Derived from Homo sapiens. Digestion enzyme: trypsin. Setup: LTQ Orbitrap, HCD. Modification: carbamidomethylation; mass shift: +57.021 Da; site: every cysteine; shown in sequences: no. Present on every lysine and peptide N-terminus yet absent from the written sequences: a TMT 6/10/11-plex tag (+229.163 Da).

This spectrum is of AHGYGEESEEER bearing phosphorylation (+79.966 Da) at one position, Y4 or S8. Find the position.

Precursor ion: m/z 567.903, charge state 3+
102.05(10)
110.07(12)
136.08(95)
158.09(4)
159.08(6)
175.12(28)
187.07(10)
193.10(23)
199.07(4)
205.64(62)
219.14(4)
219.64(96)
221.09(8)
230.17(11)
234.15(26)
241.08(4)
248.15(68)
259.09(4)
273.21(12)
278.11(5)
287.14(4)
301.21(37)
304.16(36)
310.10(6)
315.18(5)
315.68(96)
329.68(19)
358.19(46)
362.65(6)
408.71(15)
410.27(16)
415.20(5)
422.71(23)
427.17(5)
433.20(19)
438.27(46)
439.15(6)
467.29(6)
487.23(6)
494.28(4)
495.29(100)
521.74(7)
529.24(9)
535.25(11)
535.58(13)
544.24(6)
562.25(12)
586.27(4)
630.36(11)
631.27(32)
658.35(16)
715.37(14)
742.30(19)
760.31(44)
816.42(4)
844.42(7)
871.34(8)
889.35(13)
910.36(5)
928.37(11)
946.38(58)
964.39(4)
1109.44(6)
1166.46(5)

Result: site S8, AHGYGEES(ph)EEER. Checked against b4++ at 329.68, b5++ at 358.19 and b6++ at 422.71: S8 fits, no fit for Y4.

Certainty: firm, 99%
Marked peaks:
ion	m/z
y1	175.12
y2	304.16
y3	433.20
y4	562.25
b1	301.21
b2	438.27
b2++	219.64
b3	495.29
b3++	248.15
b4	658.35
b4++	329.68
b5	715.37
b5++	358.19
b6	844.42
b6++	422.71
b7++	487.23
y1-NH3	158.09
y2-NH3	287.14
y3-H2O	415.20
y4-H2O	544.24
y5-H3PO4	631.27
y6-H3PO4	760.31
y7-H3PO4	889.35
y8-H3PO4	946.38
y9-H3PO4	1109.44
y10-H3PO4	1166.46
b8-H3PO4++	521.74
b9-H3PO4++	586.27
a1	273.21
a2	410.27
a3	467.29
a4	630.36
a6	816.42
prec-H3PO4+++	535.25
internal-GE-CO	159.08
internal-GE	187.07
internal-GY-CO	193.10
internal-GY	221.09
internal-EE-H2O	241.08
internal-EE	259.09
internal-GYG	278.11
immonium E	102.05
immonium H	110.07
immonium Y	136.08
cleaved tag	230.17
prec-H3PO4+++ iso1	535.58